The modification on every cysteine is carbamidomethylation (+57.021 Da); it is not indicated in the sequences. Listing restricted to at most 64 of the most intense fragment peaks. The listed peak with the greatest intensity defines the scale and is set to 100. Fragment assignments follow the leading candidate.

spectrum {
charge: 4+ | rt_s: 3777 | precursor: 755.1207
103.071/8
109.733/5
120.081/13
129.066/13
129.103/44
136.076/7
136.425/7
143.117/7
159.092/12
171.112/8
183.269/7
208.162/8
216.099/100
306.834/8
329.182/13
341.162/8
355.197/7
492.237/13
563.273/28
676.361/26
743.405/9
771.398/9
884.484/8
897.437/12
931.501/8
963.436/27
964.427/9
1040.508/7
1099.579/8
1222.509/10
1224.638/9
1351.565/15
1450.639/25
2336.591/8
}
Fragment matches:
492.24 → y(3) +WMR
563.27 → y(4) +A
676.36 → y(5) +I
963.44 → y(8) +GDD
1351.57 → y(11) +ECV
1450.64 → y(12) +V
216.10 → b(2) +TN
329.18 → b(3) +L
1099.58 → b(10)
897.44 → b(8)-H2O
341.16 → int. PGW
159.09 → imm W
Ranked matches:
  TNLAMMRPALPGWKVECVGDDIAWMR | 0.90
Modifications: only the fixed ones | Formula: C132H209N37O36S4 | Calculated monoisotopic mass: 3016.4544 Da | Mass error: -0.2 ppm | Explained intensity: 57% | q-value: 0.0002 | From protein: Phosphoenolpyruvate carboxykinase [GTP], mitochondrial (PCK2, Q16822) | Location: 309-334 | Species: Homo sapiens | Order not fixed by the main ion series: T1-N2, A4-L10, P11-K14, E16-V18, G19-D21, W24-R26

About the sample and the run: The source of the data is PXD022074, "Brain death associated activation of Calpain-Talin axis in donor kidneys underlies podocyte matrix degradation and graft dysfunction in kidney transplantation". Organism(s): Homo sapiens. Conditions of this sample: run type: fraction series; material: kidney cortex biopsy, pooled; fraction: gel slice 15. Enzyme: trypsin. Analysis was carried out on Q Exactive HF.